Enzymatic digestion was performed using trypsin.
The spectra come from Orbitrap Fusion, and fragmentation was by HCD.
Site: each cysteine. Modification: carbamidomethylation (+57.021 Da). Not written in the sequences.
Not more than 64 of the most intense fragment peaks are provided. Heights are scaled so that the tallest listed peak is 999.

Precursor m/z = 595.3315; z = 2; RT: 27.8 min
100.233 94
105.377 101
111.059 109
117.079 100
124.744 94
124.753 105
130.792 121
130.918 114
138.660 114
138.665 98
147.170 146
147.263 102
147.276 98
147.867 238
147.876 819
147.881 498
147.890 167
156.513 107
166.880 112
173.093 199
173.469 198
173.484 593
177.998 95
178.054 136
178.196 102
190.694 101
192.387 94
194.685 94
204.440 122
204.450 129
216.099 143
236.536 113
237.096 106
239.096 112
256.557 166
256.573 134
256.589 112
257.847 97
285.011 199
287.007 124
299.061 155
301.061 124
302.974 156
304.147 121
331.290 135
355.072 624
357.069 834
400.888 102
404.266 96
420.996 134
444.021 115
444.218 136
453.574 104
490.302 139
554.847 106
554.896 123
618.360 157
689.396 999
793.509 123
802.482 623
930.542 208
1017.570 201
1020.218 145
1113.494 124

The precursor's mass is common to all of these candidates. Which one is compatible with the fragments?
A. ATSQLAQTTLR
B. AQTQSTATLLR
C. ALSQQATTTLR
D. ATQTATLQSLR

Final answer: A, ATSQLAQTTLR. Matched fragment ions of the b and y series: 7 for A, 0 for B, 1 for C and 2 for D.

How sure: 99%
Fragment annotation: 173.093 b2; 490.302 y4; 618.360 y5; 689.396 y6; 802.482 y7; 930.542 y8; 1017.570 y9